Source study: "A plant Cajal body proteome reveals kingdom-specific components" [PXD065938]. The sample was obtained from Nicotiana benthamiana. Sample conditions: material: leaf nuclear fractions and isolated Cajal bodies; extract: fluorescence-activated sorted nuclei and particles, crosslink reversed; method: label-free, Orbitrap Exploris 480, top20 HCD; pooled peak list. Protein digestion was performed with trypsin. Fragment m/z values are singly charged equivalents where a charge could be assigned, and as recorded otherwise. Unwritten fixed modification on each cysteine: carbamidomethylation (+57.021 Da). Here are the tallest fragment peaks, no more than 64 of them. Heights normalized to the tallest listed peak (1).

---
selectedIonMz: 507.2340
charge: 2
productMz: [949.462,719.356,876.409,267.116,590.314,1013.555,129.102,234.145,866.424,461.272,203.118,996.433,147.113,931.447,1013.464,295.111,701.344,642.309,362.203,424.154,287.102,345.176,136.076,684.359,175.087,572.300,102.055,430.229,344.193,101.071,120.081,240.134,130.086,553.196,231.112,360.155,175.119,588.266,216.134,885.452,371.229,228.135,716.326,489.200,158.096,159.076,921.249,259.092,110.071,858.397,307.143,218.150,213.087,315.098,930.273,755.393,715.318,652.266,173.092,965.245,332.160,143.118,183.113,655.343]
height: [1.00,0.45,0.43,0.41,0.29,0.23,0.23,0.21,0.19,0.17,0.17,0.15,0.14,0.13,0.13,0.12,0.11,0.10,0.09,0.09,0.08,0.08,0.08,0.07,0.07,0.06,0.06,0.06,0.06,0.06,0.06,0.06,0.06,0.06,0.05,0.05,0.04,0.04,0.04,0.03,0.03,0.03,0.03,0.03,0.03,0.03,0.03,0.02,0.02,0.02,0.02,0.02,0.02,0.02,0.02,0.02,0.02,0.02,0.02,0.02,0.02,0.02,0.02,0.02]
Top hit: M[Oxidation]FEEVQSK, very strong, 99%
Mods: oxidation on M1; Elemental formula: C43H68N10O16S; Calculated mass: 1012.4535 Da; Error: -0.1 ppm; Matched intensity: 52%; Observed mass: 1012.453 Da; Order taken from the database: none
Identified fragments: y6 = 719.356, a2 = 267.116, y5 = 590.314, y1-H2O = 129.102, y2 = 234.145, y7 = 866.424, y4 = 461.272, y1 = 147.113, precursor = 1013.464, b2 = 295.111, y6-H2O = 701.344, y3 = 362.203, b3 = 424.154, y3-NH3 = 345.176, y5-H2O = 572.300, imm. E = 102.055, y3-H2O = 344.193, imm. Q = 101.071, imm. F = 120.081, y1-NH3 = 130.086, b4 = 553.196, b2-CH4SO = 231.112, b3-CH4SO = 360.155, b5-CH4SO = 588.266, y2-H2O = 216.134, int(VQ) = 228.135, b6-CH4SO = 716.326, b4-CH4SO = 489.200, int(EE) = 259.092, b5 = 652.266